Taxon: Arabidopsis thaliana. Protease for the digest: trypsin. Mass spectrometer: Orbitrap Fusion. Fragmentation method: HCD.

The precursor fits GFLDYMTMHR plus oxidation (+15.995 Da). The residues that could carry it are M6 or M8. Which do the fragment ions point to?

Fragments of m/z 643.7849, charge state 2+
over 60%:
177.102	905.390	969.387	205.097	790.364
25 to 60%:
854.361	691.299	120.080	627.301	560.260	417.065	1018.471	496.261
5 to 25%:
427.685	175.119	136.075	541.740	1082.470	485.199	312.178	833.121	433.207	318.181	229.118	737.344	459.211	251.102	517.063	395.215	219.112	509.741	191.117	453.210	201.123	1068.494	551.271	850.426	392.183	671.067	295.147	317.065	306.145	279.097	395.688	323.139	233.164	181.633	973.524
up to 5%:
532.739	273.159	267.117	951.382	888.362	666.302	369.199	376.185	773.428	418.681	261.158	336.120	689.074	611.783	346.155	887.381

With the modification on M8 there is a fit to y3 at 459.211 and y4 at 560.260; with it on M6 there is not. Modified at M8: GFLDYMTM[Oxidation]HR.

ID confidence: firm
Annotated peaks: 120.080 -> imm F; 136.075 -> imm Y; 175.119 -> y1; 177.102 -> a2; 201.123 -> internal-LD-CO; 205.097 -> b2; 229.118 -> internal-LD; 233.164 -> internal-FL-CO; 251.102 -> internal-DY-CO; 261.158 -> internal-FL; 279.097 -> internal-DY; 295.147 -> y2-NH3; 312.178 -> y2; 318.181 -> b3; 346.155 -> y5 2+; 376.185 -> internal-FLD; 392.183 -> internal-LDY; 395.215 -> y3-CH4SO; 395.688 -> y6-CH4SO 2+; 418.681 -> y6-H2O 2+; 427.685 -> y6 2+; 433.207 -> b4; 459.211 -> y3; 485.199 -> y7 2+; 496.261 -> y4-CH4SO; 509.741 -> y8-CH4SO 2+; 532.739 -> y8-H2O 2+; 541.740 -> y8 2+; 560.260 -> y4; 611.783 -> precursor-CH4SO 2+; 627.301 -> y5-CH4SO; 691.299 -> y5; 790.364 -> y6-CH4SO; 854.361 -> y6; 905.390 -> y7-CH4SO; 951.382 -> y7-H2O; 969.387 -> y7; 1018.471 -> y8-CH4SO; 1082.470 -> y8